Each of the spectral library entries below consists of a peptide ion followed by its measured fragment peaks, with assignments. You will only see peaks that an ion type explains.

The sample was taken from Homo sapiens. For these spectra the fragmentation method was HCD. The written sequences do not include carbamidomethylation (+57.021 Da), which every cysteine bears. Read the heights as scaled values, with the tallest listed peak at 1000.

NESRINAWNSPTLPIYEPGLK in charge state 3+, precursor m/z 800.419
129.102 88 = y1-H2O; 130.087 67 = y1-NH3;
147.113 131 = y1; 159.092 245 = imm(W);
171.113 97 = internal GL; 181.098 143 = internal PT-H2O;
183.149 122 = internal LP-CO; 186.088 67 = internal NA;
199.107 80 = internal PT; 202.083 69 = internal NS;
211.145 80 = internal LP; 216.099 50 = a2;
228.135 114 = internal IN; 244.094 49 = b2;
299.171 107 = internal INA; 414.271 409 = y4;
458.762 184 = y8²⁺; 503.249 58 = internal PIYE;
543.256 52 = b9²⁺; 543.317 53 = y5;
578.269 67 = b10-NH3²⁺; 586.778 139 = b10²⁺;
614.348 69 = y11²⁺; 614.852 87 = y11²⁺ isotope;
676.819 54 = b12-H2O²⁺; 677.314 60 = b12-NH3²⁺;
706.378 161 = y6; 714.355 57 = b6;
757.392 67 = a7; 785.390 198 = b7;
819.459 57 = y7; 916.516 1000 = y8;
971.469 234 = b8; 1029.591 70 = y9;
1085.524 178 = b9; 1154.535 64 = b10-H2O;
1172.547 192 = b10; 1227.696 210 = y11;
1314.705 52 = y12; 1483.718 52 = b13
How sure: confident

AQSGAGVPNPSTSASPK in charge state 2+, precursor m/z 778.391
101.072 57 = imm(Q); 129.103 222 = y1-H2O;
147.113 79 = y1; 183.076 155 = b2-NH3;
200.103 253 = b2; 216.099 90 = internal SGA;
244.165 104 = y2; 254.150 48 = internal GVP;
255.109 76 = internal QSG-H2O; 273.120 115 = internal QSG;
287.135 101 = b3; 327.130 80 = b4-NH3;
331.197 50 = y3; 344.156 77 = b4;
454.203 46 = b6-H2O; 543.289 71 = a7;
553.271 87 = b7-H2O; 571.283 59 = b7;
774.400 226 = y8; 967.477 64 = y10-H2O;
985.496 1000 = y10; 1141.590 168 = y12;
1356.678 80 = y15
How sure: confident

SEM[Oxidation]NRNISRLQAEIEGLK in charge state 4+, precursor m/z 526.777
102.056 380 = imm(E); 129.103 711 = y1-H2O;
130.087 643 = y1-NH3; 147.113 854 = y1;
189.087 580 = a2; 217.082 316 = b2;
260.197 162 = y2; 317.218 211 = y3;
446.259 132 = y4; 559.349 147 = y5;
580.996 289 = y15³⁺; 622.357 381 = y11²⁺;
630.008 1000 = y16³⁺; 673.024 265 = y17³⁺;
673.356 362 = y17³⁺ isotope; 678.891 91 = y12²⁺;
773.376 134 = b13²⁺
How sure: confident

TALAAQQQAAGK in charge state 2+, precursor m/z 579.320
129.103 262 = y1-H2O; 130.087 108 = y1-NH3;
145.098 504 = a2; 147.114 197 = y1;
157.134 179 = internal AL-CO; 173.093 1000 = b2;
185.130 188 = internal AL; 200.103 61 = internal AQ;
204.136 311 = y2; 258.146 251 = y3-NH3;
275.173 240 = y3; 286.178 470 = b3;
346.211 295 = y4; 457.244 228 = y5-NH3;
474.269 96 = y5; 585.303 197 = y6-NH3;
602.330 221 = y6; 713.364 192 = y7-NH3;
730.389 194 = y7; 801.425 827 = y8;
872.461 694 = y9; 985.547 247 = y10
How sure: confident

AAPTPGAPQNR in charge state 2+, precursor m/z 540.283
115.087 40 = a2; 143.081 13 = b2;
155.081 12 = internal PG; 171.113 187 = internal PT-CO;
181.097 38 = internal PT-H2O; 199.108 309 = internal PT;
226.118 40 = internal PQ; 240.135 17 = b3;
270.144 14 = internal APT; 289.161 11 = y2;
296.162 11 = internal PTP; 341.181 48 = b4;
370.196 938 = y7²⁺; 411.712 10 = y8-H2O²⁺;
420.719 64 = y8²⁺; 460.241 122 = y9-H2O²⁺;
469.246 217 = y9²⁺; 514.272 154 = y4;
531.275 49 = precursor-H2O²⁺; 585.306 39 = y5;
642.331 104 = y6; 722.351 20 = y7-NH3;
739.383 1000 = y7; 840.426 56 = y8;
937.480 91 = y9
How sure: confident

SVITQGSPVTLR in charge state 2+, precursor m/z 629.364
159.114 318 = a2; 175.120 147 = y1;
187.109 441 = b2; 187.145 84 = internal IT-CO;
197.130 59 = internal PV; 212.105 25 = internal TQ-H2O;
215.141 164 = internal IT; 230.115 111 = internal TQ;
287.136 28 = internal TQG; 288.205 38 = y2;
300.194 162 = b3; 325.190 46 = internal ITQ-H2O;
343.201 34 = internal ITQ; 383.231 56 = b4-H2O;
389.254 87 = y3; 401.242 111 = b4;
420.244 79 = y8-H2O²⁺; 429.248 51 = y8²⁺;
471.261 35 = y9-NH3²⁺; 479.772 64 = y9²⁺;
527.311 59 = y10-H2O²⁺; 585.377 354 = y5;
672.410 165 = y6; 711.424 37 = y7-H2O;
729.431 1000 = y7; 839.477 39 = y8-H2O;
840.468 92 = y8-NH3; 857.490 497 = y8;
940.529 34 = y9-H2O; 941.519 39 = y9-NH3;
958.540 834 = y9; 1071.622 210 = y10
How sure: confident